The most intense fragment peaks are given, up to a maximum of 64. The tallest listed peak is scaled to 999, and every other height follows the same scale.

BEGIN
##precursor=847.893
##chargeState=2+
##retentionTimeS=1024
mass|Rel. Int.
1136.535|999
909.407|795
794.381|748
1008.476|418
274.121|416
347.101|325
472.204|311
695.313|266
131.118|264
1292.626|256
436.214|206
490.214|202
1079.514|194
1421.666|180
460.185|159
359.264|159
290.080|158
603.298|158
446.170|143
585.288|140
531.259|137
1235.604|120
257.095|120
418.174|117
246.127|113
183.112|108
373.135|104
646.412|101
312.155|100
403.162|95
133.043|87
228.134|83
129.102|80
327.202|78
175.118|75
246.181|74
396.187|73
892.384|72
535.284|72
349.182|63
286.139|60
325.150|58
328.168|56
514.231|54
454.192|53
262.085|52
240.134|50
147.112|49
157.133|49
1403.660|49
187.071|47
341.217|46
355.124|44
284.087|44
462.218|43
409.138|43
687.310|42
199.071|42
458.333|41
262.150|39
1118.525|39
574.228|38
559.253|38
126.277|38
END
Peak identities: y1 at 175.12 | y2 at 262.15 | y3 at 349.18 | y4 at 436.21 | y5 at 535.28 | y6 at 695.31 | y7 at 794.38 | y8 at 909.41 | y9 at 1008.48 | y10 at 1079.51 | y11 at 1136.54 | y12 at 1235.60 | y13 at 1292.63 | y14 at 1421.67 | b2 at 274.12 | b3 at 403.16 | b4 at 460.19 | b5 at 559.25 | b7 at 687.31 | y8-NH3 at 892.38 | y10-H2O²⁺ at 531.26 | y11-H2O at 1118.53 | y14-H2O at 1403.66 | a2 at 246.13 | internal-EG at 187.07 | internal-VGA at 228.13 | internal-C[Carbamidomethyl]E-CO at 262.09 | internal-EGV at 286.14 | internal-C[Carbamidomethyl]E at 290.08 | internal-VGAV at 327.20 | internal-C[Carbamidomethyl]EG at 347.10 | internal-C[Carbamidomethyl]EGV at 446.17 | imm. C(cam) at 133.04
Top candidate: LC[Carbamidomethyl]EGVGAVN[Deamidated]VC[Carbamidomethyl]VSSSR, very strong
Modifications: carbamidomethylation on C2, deamidation on N9 and carbamidomethylation on C11; Chemical formula: C67H115N21O26S2; Calculated monoisotopic mass: 1693.7764 Da; Intensity explained: 70%; Backbone bonds with an ion: 14 of 15; Order not shown by the fragments: L1-C2

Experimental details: The sample material stems from Mus musculus. Sample conditions: treatment: anti-MCCA antibody pull-down. The proteins underwent trypsin digestion. Acquired on Q Exactive with HCD.